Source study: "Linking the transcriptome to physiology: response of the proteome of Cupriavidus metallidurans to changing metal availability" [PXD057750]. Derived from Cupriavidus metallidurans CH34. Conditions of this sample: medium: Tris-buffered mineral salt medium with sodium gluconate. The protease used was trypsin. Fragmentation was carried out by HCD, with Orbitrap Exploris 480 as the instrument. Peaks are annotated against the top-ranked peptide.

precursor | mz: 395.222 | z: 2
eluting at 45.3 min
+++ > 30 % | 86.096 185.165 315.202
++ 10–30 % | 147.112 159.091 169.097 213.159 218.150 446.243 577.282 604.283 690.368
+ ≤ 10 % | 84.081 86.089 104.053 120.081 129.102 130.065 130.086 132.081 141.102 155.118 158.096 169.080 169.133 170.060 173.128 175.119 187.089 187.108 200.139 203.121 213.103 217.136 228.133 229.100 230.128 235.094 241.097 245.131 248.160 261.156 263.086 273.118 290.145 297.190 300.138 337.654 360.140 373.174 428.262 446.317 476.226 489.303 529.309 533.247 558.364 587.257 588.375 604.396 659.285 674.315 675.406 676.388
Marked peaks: 147.112 -> y1 +K | 218.150 -> y2 +A | 315.202 -> y3 +P | 446.243 -> y4 +M | 577.282 -> y5 +M | 690.368 -> y6 +L | 213.159 -> b2 +VL | 129.102 -> y1-18 | 130.086 -> y1-17 | 200.139 -> y2-18 | 297.190 -> y3-18 | 185.165 -> a2 | 141.102 -> int(PA-28) | 169.097 -> int(PA) | 217.136 -> int(LM-28) | 229.100 -> int(MP) | 235.094 -> int(MM-28) | 245.131 -> int(LM) | 263.086 -> int(MM) | 300.138 -> int(MPA) | 360.140 -> int(MMP) | 84.081 -> Imm-K-17 | 86.096 -> Imm-L/I | 104.053 -> Imm-M
Peptide candidates:
- VLMMPAK (prob. 99%)
PTMs: none; Share of listed intensity explained: 76%; From protein: Small ribosomal subunit protein uS5 (rpsE, Q1LI54); Taxon: Cupriavidus metallidurans; Neutral mass: 788.429 Da